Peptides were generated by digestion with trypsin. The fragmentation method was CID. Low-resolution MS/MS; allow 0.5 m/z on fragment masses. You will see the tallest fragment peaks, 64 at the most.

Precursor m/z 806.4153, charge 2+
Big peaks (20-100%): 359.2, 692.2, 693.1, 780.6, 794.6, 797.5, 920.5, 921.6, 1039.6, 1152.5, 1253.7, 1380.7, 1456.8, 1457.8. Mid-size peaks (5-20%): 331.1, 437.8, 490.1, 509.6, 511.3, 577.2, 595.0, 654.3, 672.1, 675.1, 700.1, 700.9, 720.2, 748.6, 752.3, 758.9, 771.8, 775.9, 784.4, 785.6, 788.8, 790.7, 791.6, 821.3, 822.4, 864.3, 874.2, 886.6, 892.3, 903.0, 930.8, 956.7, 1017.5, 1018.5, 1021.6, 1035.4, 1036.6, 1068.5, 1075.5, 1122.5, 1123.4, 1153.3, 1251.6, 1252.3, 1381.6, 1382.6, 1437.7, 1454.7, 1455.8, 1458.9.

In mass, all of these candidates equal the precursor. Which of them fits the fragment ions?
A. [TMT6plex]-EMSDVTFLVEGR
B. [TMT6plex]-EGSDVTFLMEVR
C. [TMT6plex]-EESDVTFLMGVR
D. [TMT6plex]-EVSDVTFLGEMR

Selected: A, [TMT6plex]-EMSDVTFLVEGR.

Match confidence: 0.99
Matched peaks: a1 = 331.1, b1 = 359.2, b2 = 490.1, b3 = 577.2, b4 = 692.2, b4 M+1 = 693.1, y6 = 720.2, precursor-H2O^2 = 797.5, y7 = 821.3, a6 = 864.3, b6 = 892.3, y8 = 920.5, y8 M+1 = 921.6, y9-H2O = 1017.5, b7-H2O = 1021.6, y9 = 1035.4, y9 M+1 = 1036.6, b7 = 1039.6, y10 = 1122.5, y10 M+1 = 1123.4, b8 = 1152.5, b9 = 1251.6, y11 = 1253.7, b10 = 1380.7, b10 M+1 = 1381.6, b11 = 1437.7